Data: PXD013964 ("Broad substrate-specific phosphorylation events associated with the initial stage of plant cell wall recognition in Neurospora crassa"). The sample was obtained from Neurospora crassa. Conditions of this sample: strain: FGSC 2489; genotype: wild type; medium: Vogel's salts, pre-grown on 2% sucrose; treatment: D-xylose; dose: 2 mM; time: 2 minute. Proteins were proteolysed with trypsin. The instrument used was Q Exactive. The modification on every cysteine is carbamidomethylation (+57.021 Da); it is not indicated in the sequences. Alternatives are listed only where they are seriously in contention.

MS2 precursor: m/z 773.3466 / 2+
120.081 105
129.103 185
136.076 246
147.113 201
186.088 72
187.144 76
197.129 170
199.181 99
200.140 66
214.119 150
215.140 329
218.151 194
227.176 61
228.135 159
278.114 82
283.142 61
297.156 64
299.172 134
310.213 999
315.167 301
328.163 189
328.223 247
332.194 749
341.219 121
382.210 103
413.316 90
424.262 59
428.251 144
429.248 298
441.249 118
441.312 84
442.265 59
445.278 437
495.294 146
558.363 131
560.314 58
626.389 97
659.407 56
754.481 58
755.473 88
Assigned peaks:
147.113 y_1 +K
332.194 y_3 +GQ
429.248 y_4 +P
278.114 b_3 +GGY
129.103 y_1-H2O
315.167 y_3-NH3
283.142 PGQ internal
120.081 immonium F
136.076 immonium Y
Suggested sequence: GGYFATCAMGTPGQK (confidence 0.90)
Molecular formula: C66H100N18O21S2 | Calculated mass: 1544.6752 Da | Precursor mass error: +2.2 ppm | Matched intensity: 31% | Bond coverage: 4 of 14 | Protein match: Probable aspartic-type endopeptidase OPSB (NCU02956, Q7SH13) | Observed mass: 1544.679 Da